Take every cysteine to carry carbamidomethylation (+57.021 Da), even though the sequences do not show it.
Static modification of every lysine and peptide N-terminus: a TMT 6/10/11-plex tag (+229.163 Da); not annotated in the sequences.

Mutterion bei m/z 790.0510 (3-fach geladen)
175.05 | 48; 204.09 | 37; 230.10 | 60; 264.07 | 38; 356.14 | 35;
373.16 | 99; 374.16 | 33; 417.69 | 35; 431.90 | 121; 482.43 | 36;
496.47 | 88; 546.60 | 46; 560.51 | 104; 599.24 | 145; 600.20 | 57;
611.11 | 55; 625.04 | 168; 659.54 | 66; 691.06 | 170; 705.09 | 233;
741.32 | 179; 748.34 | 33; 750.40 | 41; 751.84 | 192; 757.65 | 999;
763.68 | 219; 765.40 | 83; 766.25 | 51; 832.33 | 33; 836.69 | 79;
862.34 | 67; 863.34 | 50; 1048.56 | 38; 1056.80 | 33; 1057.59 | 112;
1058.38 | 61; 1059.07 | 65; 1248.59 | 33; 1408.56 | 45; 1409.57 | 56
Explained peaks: y1 +R 175.05, y3 +PT 373.16, y5 +PE 599.24, b4++ 496.47, b6 +QE 1248.59, y3-NH3 356.14, y6-H2O 748.34, y7-H3PO4 765.40, y8-H3PO4 862.34, b10-H3PO4++ 836.69, b14-H3PO4++ 1048.56, b3++ or y8-H3PO4++ 431.90, b5++ or y9++ 560.51, b6++ or y10++ 625.04, b7++ or y12-H3PO4++ 705.09, parent-H3PO4+++ 757.65, y3 isotope 374.16, y5 isotope 600.20
Call: KFQEQECPPS[Phospho]PEPTR, probability 99%
Share of listed intensity explained: 59% | Source protein: Ras-related protein R-Ras2 (RRAS2, P62070)

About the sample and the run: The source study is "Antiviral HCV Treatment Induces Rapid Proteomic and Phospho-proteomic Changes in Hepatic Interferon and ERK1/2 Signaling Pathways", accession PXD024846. Origin (species): Homo sapiens. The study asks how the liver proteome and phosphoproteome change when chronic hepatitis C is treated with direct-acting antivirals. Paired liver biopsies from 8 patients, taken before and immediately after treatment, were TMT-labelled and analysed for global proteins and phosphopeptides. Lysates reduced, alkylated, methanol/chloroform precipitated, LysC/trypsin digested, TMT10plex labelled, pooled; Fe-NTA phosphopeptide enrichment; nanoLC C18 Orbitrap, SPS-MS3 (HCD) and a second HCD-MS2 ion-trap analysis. Conditions of this sample: material: liver biopsy; clinical group: chronic hepatitis C virus infection; treatment: before and after direct-acting antiviral therapy mixed in TMT plex. The spectra were recorded on Orbitrap Fusion. Fragment masses are of low resolution, good to about 0.5 m/z.